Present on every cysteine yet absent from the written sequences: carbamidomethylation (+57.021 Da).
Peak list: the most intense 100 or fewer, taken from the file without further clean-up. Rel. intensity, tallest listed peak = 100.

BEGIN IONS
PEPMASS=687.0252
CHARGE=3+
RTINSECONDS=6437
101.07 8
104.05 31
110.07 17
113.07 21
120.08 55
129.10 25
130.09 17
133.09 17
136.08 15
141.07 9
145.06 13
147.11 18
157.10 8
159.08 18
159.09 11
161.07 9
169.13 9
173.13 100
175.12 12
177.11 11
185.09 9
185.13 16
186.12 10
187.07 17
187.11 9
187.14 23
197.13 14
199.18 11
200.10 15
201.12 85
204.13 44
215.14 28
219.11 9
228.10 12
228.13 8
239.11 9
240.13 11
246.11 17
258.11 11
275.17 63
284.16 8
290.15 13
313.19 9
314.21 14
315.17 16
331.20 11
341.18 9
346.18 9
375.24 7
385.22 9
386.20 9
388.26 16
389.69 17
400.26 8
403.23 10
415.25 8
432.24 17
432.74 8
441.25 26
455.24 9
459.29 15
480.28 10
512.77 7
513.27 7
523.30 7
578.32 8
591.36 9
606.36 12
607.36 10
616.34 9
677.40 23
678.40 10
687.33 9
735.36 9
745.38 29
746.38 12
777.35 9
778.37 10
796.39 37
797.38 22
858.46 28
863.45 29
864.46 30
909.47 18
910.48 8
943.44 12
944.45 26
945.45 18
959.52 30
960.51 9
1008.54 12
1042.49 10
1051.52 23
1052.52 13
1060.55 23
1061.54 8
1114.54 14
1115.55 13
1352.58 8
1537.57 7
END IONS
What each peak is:
101.07  Q immonium
104.05  M immonium
110.07  H immonium
120.08  F immonium
129.10  y1-H2O
130.09  y1-NH3
145.06  b2
147.11  y1
186.12  y2-H2O
187.11  y2-NH3
204.13  y2
228.10  b3-H2O
246.11  b3
275.17  y3
290.15  int(AFA)
313.19  int(AIAG)
341.18  b4-H2O
388.26  y4
389.69  b8-H2O++
432.24  y9++
432.74  y9++ isotope
455.24  b9++
459.29  y5
513.27  b6-H2O
606.36  y6
607.36  y6 isotope
677.40  y7
678.40  y7 isotope
778.37  b8-H2O
796.39  b8
863.45  y9
909.47  b9
1008.54  b10
1051.52  y11
1052.52  y11 isotope
Candidates, best first:
1. SGTLATHQIVGMGEAFAIAGK: 99%
Mods: none | Elemental formula: C90H147N25O28S | Precursor mass error: -1.5 ppm | Bond coverage: 13 of 20 | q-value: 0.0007 | Measured neutral mass: 2058.054 Da

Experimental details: Digestion: trypsin. Acquisition details: instrument Q Exactive, fragmentation HCD.